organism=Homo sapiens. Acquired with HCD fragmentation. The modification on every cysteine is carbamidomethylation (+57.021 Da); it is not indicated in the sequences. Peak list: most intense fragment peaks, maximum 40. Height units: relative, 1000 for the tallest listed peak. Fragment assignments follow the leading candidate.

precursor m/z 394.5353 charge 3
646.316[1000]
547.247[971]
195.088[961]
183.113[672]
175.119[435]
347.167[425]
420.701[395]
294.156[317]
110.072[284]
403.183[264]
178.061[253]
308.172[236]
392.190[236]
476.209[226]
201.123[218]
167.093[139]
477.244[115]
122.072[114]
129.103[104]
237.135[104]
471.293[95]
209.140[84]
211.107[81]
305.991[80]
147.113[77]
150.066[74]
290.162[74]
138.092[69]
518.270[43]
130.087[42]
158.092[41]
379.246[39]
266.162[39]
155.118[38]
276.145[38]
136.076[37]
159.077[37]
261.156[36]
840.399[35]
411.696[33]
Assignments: 175.119 y1, 347.167 y3, 476.209 y4, 547.247 y5, 646.316 y6, 392.190 y7 2+, 840.399 y8, 420.701 y8 2+, 477.244 y9 2+, 158.092 y1-NH3, 411.696 y8-H2O 2+, 211.107 b2-H2O, 518.270 b5-H2O, 201.123 a2, 167.093 internal GH-CO, 195.088 internal GH, 209.140 internal HV-CO, 237.135 internal HV, 294.156 internal GHV, 308.172 internal IGH, 110.072 imm(H)
Best hit: EVIGHVAEGDR
Conf.: 99%
Molecular formula: C49H80N16O18
Calculated monoisotopic mass: 1180.5836 Da
Share of listed intensity explained: 75%
Protein match: Aldehyde dehydrogenase X, mitochondrial (ALDH1B1, P30837)
Protein's organism: Homo sapiens